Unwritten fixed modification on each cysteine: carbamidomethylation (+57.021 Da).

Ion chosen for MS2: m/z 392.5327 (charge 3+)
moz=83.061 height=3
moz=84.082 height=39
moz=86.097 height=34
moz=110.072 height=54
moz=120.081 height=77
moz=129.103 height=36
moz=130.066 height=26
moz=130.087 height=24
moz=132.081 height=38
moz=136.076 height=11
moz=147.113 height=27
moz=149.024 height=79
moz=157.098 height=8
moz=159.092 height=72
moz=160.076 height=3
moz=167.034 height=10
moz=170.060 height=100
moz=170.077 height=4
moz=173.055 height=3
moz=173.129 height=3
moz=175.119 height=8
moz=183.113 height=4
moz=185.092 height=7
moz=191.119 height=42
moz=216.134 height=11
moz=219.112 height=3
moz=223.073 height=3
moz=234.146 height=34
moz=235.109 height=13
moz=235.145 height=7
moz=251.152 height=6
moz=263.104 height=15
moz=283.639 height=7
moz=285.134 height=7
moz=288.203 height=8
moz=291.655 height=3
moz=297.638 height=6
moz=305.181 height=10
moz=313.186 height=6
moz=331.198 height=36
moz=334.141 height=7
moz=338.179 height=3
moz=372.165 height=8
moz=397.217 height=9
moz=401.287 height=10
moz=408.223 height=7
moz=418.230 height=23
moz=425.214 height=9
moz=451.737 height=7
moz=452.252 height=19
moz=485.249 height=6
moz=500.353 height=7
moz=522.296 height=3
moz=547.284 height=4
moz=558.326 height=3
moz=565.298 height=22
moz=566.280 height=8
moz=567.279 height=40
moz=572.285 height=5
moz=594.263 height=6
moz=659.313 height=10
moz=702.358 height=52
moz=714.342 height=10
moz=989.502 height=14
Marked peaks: 147.113 (y1), 234.146 (y2), 331.198 (y3), 418.230 (y4), 565.298 (y5), 702.358 (y6), 408.223 (y7++), 451.737 (y8++), 989.502 (y9), 129.103 (y1-H2O), 130.087 (y1-NH3), 216.134 (y2-H2O), 313.186 (y3-H2O), 157.098 (y3-H2O++), 547.284 (y5-H2O), 185.092 (int(SP)), 235.109 (int(FS)), 251.152 (int(LH)), 285.134 (int(HF)), 372.165 (int(HFS)), 425.214 (int(SSLH)), 485.249 (int(SLHF)), 84.082 (immonium K-NH3), 86.097 (immonium L/I), 110.072 (immonium H), 120.081 (immonium F), 159.092 (immonium W)
Shortlist:
1. WSSLHFSPSK (confidence 99%)
Chemical formula: C55H78N14O15
Mass error: -0.7 ppm
Neutral mass: 1174.576 Da
Order not fixed by the main ion series: none

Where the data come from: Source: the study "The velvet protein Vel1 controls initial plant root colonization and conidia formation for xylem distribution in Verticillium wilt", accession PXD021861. Sampled organism(s): Verticillium dahliae JR2. Mycelium grown 72 h in potato dextrose medium; lysate GFP-Trap pull-down, glycine elution, chloroform-methanol precipitation, RapiGest, trypsin digestion, StageTip cleanup; nanoLC on PepMap C18 50 cm column, Q Exactive HF, HCD, label-free quantification. Conditions of this sample: strain: JR2; material: mycelium; medium: potato dextrose medium; time: 72 h growth; extract: GFP-Trap affinity pull-down. Digestion: trypsin. MS used: Q Exactive HF. Peaks come from MaxQuant's processed lists, in which most multiply charged fragments are given as 1+.